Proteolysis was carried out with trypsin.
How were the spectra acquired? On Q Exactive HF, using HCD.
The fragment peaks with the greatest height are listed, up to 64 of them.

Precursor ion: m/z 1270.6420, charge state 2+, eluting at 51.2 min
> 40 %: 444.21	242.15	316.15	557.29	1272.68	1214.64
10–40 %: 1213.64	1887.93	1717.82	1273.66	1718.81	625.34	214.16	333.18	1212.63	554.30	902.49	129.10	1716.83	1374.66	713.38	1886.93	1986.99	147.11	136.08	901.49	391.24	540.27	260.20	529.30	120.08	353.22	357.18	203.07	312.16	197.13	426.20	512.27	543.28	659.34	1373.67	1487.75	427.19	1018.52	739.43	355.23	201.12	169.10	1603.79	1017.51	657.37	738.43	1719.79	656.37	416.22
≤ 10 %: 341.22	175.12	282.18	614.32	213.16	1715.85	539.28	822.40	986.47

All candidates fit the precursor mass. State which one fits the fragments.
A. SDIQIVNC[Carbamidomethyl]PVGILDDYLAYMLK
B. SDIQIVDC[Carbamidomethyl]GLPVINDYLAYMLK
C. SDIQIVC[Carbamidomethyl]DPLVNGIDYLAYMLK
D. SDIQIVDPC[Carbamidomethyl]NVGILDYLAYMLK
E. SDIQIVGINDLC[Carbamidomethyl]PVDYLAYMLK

Option E. Ion types: b and y; matched: 13 for A, 13 for B, 13 for C, 13 for D and 15 for E.

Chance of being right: 99%
Fragment matches: 129.10: y1-H2O | 136.08: imm(Y) | 147.11: y1 | 203.07: b2 | 260.20: y2 | 312.16: int. PVD | 316.15: b3 | 341.22: int. QIV | 355.23: int. IQI | 357.18: int. DIQ | 391.24: y3 | 416.22: a4 | 426.20: b4-H2O | 427.19: b4-NH3 | 444.21: b4 | 529.30: a5 | 539.28: b5-H2O | 540.27: b5-NH3 | 554.30: y4 | 557.29: b5 | 625.34: y5 | 656.37: b6 | 659.34: int. PVDYLA | 713.38: b7 | 738.43: y6 | 901.49: y7 | 1212.63: y10 | 1986.99: b18